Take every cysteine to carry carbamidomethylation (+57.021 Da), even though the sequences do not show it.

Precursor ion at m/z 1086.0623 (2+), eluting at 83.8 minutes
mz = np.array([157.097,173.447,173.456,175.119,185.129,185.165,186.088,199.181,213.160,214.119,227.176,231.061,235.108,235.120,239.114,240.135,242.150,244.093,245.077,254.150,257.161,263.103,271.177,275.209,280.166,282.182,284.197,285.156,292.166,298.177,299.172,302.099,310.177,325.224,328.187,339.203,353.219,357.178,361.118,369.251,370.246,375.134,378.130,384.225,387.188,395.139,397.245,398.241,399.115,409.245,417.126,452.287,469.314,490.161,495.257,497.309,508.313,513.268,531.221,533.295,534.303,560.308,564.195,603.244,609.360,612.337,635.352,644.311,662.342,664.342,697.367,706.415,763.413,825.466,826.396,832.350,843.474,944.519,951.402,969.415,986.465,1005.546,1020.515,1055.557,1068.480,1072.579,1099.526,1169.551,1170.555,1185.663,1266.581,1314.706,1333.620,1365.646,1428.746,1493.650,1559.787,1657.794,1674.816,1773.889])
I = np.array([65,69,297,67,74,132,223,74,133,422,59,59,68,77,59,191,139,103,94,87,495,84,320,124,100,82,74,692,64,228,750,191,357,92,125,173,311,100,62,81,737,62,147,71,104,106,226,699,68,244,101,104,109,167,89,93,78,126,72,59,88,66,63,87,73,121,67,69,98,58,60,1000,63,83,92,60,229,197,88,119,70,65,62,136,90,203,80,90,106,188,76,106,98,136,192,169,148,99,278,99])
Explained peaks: y2 +YK at 310.177 | y3 +V at 409.245 | y4 +V at 508.313 | y5 +T at 609.360 | y6 +P at 706.415 | y7 +H at 843.474 | y8 +T at 944.519 | y9 +Q at 1072.579 | y10 +I at 1185.663 | y11 +E at 1314.706 | y12 +N at 1428.746 | y13 +M at 1559.787 | y14 +D at 1674.816 | y15 +V at 1773.889 | b2 +VG at 157.097 | b3 +G at 214.119 | b4 +A at 285.156 | b5 +L at 398.241 | b6 +V at 497.309 | b7 +D at 612.337 | b10 +MNE at 986.465 | y2-H2O at 292.166 | y7-H2O at 825.466 | y9-NH3 at 1055.557 | y14-NH3 at 1657.794 | a4 at 257.161 | a5 at 370.246 | a6 at 469.314 | internal GGA at 186.088 | internal GAL at 242.150 | internal PTV-H2O at 280.166 | internal ALV at 284.197 | internal PTV at 298.177 | internal GGAL at 299.172 | internal LVD at 328.187 | internal NEI at 357.178 | internal DMN at 361.118 | internal MNE at 375.134 | internal PTVV at 397.245 | internal DMNE at 490.161 | internal PTVVY at 560.308
Proposed peptide: VGGALVDMNEIQTHPTVVYK
Estimated probability: 99%
Molecular formula: C96H155N25O30S
Theoretical neutral mass: 2170.1092 Da
Precursor error: +0.4 ppm
Matched intensity: 61%
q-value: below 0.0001
Protein: Urocanate reductase (HMPREF0397_1462, D5RE27)
Protein positions: 358-377
Organism: Fusobacterium nucleatum
Order not shown by the fragments: V1-G2, Y19-K20
Probably co-isolated: FDDEGICYACLYEEEKK (2+), giving b2 at 263.103 | y2 at 275.209 | b3 at 378.130 | y4 at 533.295 | b5 at 564.195 | y9 at 1169.551

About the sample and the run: The biological source of the sample is Fusobacterium nucleatum subsp. nucleatum ATCC 23726. Sample conditions: strain: ATCC 23726; material: cells; genome: NZ_CP028109.1. enzyme=trypsin. These are HCD spectra acquired on Orbitrap Fusion.